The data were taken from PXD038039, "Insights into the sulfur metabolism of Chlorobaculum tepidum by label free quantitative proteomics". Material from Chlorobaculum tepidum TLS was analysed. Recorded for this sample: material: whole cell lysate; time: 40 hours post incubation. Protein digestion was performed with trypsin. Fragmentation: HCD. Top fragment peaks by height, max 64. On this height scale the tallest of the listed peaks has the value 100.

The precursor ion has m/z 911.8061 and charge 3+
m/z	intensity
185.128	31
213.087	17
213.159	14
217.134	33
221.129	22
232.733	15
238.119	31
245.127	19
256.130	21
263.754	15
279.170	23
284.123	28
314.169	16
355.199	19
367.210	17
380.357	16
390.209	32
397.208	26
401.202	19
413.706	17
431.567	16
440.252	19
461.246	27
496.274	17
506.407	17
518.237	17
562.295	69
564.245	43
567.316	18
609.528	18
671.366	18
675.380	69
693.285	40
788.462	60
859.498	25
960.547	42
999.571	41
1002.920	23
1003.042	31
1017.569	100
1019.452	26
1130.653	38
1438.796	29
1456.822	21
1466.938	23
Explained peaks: 390.209: y3 | 461.246: y4 | 562.295: y5 | 675.380: y6 | 788.462: y7 | 859.498: y8 | 960.547: y9 | 1017.569: y10 | 1130.653: y11 | 1456.822: y15 | 185.128: b2 | 314.169: b3 | 1438.796: y15-H2O | 397.208: b4-H2O | 496.274: b5-H2O | 567.316: b6-H2O | 238.119: int PGT-H2O | 256.130: int PGT | 284.123: int EPG | 401.202: int AETV | 440.252: int PGTAI | 564.245: int PGFFD | 693.285: int PGFFDE
Proposed peptide: LAETVAPGFFDEPGTAIGTAILTATNR
Chance of being right: 90%
PTMs: none
Calculated monoisotopic mass: 2732.4021 Da
Error: -2.1 ppm
Matched intensity: 64%
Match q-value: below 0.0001
Protein match: VWFA domain-containing protein (CT2278, Q8KA90)
Location: 165-191
Precursor neutral mass: 2732.396 Da